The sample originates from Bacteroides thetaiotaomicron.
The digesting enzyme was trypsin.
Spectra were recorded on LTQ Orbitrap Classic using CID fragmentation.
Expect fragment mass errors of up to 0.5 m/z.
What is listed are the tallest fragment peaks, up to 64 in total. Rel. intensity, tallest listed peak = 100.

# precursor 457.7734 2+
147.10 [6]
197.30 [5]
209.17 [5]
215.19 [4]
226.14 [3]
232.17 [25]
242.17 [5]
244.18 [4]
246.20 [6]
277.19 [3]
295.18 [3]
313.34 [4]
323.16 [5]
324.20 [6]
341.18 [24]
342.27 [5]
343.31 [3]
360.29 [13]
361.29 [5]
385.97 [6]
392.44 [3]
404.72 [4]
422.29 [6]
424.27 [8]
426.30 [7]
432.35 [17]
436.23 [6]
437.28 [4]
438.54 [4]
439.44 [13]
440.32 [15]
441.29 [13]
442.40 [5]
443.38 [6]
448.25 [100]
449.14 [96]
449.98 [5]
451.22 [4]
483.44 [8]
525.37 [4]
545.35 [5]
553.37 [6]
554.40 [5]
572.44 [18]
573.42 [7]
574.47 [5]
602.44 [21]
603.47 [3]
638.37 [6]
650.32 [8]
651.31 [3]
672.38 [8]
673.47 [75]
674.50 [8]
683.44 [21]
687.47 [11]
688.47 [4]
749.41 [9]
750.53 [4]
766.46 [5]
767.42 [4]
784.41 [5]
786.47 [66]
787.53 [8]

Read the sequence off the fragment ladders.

In neutral form, the 2+ precursor at m/z 457.7734 has a mass of 913.532 Da.

Starting from water plus a proton (19.018), the y series reads from the C-terminus:
y2 232.17: +213.15 = tentatively G + R, or N + V, order unknown
y3 361.29: +129.12 = E
y4 432.35: +71.06 = A
y5 545.35: +113.00 = L/I
y6 602.44: +57.09 = G
y7 673.47: +71.03 = A
y8 786.47: +113.00 = L/I
Taking the last y ion from MH+ leaves 128.07 = K/Q

b ladder as read from the N-terminus, with a proton (1.007) as the base:
b(n) 313.34: +312.33 = maybe R + R
b(n) 483.44: +170.10 = tentatively A + V, or G + L/I, order unknown
b(n) 683.44: +200.00 = tentatively A + E, or C + P, or L/I + S, or T + V, order unknown
Mass difference, last b ion to MH+ minus H2O: 213.09 = tentatively G + R, or N + V, order unknown

Result: (K/Q)LAGLAE{213.15}, incomplete where a mass is shown. L is written for L/I.

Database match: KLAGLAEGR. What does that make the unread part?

213.15: GR, 213.123 by calculation
Peptide mass: 913.535 Da (calculated).

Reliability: 99%
Matched peaks: y2-NH3 at 215.19, y2 at 232.17, b3 at 313.34, y3 at 361.29, y4 at 432.35, b5 at 483.44, y5 at 545.35, y6 at 602.44, y6 isotope at 603.47, y7 at 673.47, y7 isotope at 674.50, b7 at 683.44, y8 at 786.47, y8 isotope at 787.53